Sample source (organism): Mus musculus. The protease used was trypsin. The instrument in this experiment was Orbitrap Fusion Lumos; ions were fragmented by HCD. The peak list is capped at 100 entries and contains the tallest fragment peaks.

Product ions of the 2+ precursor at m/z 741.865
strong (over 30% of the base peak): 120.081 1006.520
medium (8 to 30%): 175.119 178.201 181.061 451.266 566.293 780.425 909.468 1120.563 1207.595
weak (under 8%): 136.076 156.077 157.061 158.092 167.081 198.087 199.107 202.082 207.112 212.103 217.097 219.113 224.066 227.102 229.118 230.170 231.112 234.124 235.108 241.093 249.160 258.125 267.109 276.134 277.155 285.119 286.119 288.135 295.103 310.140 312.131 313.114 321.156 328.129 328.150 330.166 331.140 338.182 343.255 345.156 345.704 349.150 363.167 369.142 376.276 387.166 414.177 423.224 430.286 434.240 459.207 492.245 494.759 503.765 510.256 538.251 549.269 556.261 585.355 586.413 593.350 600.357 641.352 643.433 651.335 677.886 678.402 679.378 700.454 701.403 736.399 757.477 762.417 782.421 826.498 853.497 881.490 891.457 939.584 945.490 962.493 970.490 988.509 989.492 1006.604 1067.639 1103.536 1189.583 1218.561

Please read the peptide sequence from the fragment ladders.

From precursor m/z 741.865 and charge 2+, the neutral mass comes to 1481.715 Da.

Series: y; read from: C-terminus; start: water plus a proton (19.018):
y1 175.119: +156.101 = R
y2 338.182: +163.063 = Y
y3 451.266: +113.084 = L/I
y4 566.293: +115.027 = D
y5 679.378: +113.085 = L/I
y6 780.425: +101.047 = T
y7 909.468: +129.043 = E
y8 1006.520: +97.052 = P
y9 1120.563: +114.043 = N
y10 1207.595: +87.032 = S
End of the y ladder to MH+: 275.13 = tentatively F + Q, order unknown

For the b series, read from the N-terminus and start from a proton (1.007):
b(n) 276.134: +275.127 = tentatively F + Q, order unknown
b(n) 363.167: +87.033 = S

That gives {275.127}SNPETLDLYR; these steps do not settle the rest. Leu and Ile weigh the same, so both are written L.

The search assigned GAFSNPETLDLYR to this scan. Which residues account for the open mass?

- GAF: calculated 275.127, observed 275.127
The peptide's calculated mass is 1481.715 Da.

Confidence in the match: 99%
Labelled peaks:
y8	1006.520
F immonium	120.081
y3	451.266
y6	780.425
y10	1207.595
y1	175.119
y7	909.468
y4	566.293
y9	1120.563
y5	679.378
y7-H2O	891.457
internal PE	227.102
internal PETLD	556.261
y2-NH3	321.156
internal PET	328.150
y8-NH3	989.492
y2	338.182
b3	276.134
internal PE-CO	199.107
y8-H2O	988.509
internal FS	235.108
internal PET-H2O	310.140
Y immonium	136.076
internal FS-H2O	217.097
y9-NH3	1103.536
internal TLD	330.166
b4-H2O	345.156
y3-NH3	434.240
internal FS-CO	207.112
y10-H2O	1189.583
b4	363.167
internal NP	212.103
y8++	503.765
internal FSN	349.150
internal SN	202.082
internal FSN-H2O	331.140
y8-H2O++	494.759
internal LD	229.118
internal LY	277.155
internal LY-CO	249.160
y1-NH3	158.092
y6-H2O	762.417
y4-NH3	549.269
internal ETLD	459.207
internal AF	219.113
b3-H2O	258.125